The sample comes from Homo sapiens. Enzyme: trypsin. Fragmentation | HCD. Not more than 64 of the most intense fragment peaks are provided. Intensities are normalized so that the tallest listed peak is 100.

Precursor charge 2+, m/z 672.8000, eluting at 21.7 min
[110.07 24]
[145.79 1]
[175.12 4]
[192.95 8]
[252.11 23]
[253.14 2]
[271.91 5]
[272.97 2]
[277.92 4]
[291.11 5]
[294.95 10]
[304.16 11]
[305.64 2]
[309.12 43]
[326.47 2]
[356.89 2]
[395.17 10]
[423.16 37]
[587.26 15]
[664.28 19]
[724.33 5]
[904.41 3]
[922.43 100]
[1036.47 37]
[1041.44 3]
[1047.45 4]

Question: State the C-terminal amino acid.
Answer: Arginine, written R.

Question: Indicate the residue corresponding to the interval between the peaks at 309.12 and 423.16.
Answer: Difference 114.04, in line with asparagine (N) (residue mass 114.04).

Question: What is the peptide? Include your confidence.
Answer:
- (+42.01)-EHNPTQYEER: fairly high, 90%

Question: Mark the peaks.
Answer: 175.12 (y1), 304.16 (y2), 724.33 (y5), 922.43 (y7), 1036.47 (y8), 587.26 (y9++), 309.12 (b2), 423.16 (b3), 1041.44 (b8), 904.41 (y7-H2O), 291.11 (b2-H2O), 395.17 (a3), 664.28 (p-NH3++), 252.11 (int(HN)), 110.07 (imm H)

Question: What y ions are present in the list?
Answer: y1, y2, y5, y7, y8 and y9.

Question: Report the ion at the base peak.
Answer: Assignment for m/z 922.43: y7, i.e. the last 7 residues (PTQYEER), charge 1+.

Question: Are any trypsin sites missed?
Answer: No site was missed.